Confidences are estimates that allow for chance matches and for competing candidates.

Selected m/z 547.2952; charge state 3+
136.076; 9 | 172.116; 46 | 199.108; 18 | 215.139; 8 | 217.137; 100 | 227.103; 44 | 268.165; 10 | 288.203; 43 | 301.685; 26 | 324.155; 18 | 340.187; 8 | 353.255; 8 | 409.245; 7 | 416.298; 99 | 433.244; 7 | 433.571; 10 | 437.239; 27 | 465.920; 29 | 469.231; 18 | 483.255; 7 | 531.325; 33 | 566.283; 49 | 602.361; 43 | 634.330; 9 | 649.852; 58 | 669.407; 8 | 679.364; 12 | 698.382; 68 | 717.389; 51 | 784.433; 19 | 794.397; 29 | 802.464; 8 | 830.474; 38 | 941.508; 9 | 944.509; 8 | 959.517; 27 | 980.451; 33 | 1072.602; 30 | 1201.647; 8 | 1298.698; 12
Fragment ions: y3 +LRK (416.298); y4 +D (531.325); y5 +A (602.361); y5++ (301.685); y6 +D (717.389); y7 +L (830.474); y8 +E (959.517); y9 +I (1072.602); y10 +E (1201.647); y11 +P (1298.698); y11++ (649.852); y11+++ (433.571); y12++ +P (698.382); y12+++ (465.920); y8-H2O (941.508); a2 (217.137); PE-CO internal (199.108); PE internal (227.103); PPE internal (324.155); PEI internal (340.187); LPPE internal (437.239); PEIE internal (469.231); PPEIE internal (566.283); PPEIEL internal (679.364)
ID: MLPPEIELDADLRK
ID confidence: confident, 99%
Theoretical neutral mass: 1638.8651 Da
Bonds covered: 10 of 13
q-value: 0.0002
Protein: Titin (Ttn, A2ASS6)
Location: 23644-23657

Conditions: Organism: Mus musculus. Conditions of this sample: material: soleus muscle fiber sarcoplasm, laser-microdissected; extract: tryptic digest. The enzyme used for digestion was trypsin. Analysis was carried out on Q Exactive.